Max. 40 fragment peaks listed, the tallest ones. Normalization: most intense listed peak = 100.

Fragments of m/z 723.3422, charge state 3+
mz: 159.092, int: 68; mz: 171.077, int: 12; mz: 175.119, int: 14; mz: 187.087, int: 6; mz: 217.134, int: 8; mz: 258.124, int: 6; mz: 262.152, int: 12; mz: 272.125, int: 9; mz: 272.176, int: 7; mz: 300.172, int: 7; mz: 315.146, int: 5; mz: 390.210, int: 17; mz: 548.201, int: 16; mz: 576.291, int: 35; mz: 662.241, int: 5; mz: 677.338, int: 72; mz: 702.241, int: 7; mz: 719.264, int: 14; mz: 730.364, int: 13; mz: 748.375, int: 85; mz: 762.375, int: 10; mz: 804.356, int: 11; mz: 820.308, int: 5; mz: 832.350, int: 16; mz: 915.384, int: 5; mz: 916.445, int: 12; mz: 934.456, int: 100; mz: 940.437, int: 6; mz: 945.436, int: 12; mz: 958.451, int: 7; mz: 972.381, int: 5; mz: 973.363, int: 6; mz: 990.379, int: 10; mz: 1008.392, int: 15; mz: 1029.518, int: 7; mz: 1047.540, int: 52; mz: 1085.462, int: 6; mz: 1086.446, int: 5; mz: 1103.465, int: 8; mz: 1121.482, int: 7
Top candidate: TSTPN(deam)GYDNGIIWATWQSR (low); alternatively TSTPNGYDN(deam)GIIWATWQSR (low)
Precursor neutral mass: 2167.005 Da
Annotated peaks for the first candidate: y7 = 934.456; y6 = 748.375; y5 = 677.338; Imm-W = 159.092; y8 = 1047.540; y4 = 576.291; y3 = 390.210; int(PN(deam)GYD) = 548.201; b10 = 1008.392; y1 = 175.119; y6-18 = 730.364; b2-18 = 171.077; y7-18 = 916.445; y2 = 262.152; b10-18 = 990.379; b3-18 = 272.125; b11-18 = 1103.465; b11 = 1121.482; int(IW) = 300.172; int(IW-28) = 272.176; int(WA) = 258.124; int(PN(deam)GYDN) = 662.241; int(WQ) = 315.146; b8-17 = 820.308

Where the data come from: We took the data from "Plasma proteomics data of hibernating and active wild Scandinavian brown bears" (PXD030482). Taxonomy: Ursus arctos arctos. The sample: material: blood plasma (EDTA); extract: 50K MWCO filter permeate. Digestion was done with trypsin. Instrument and fragmentation method: Q Exactive HF, HCD.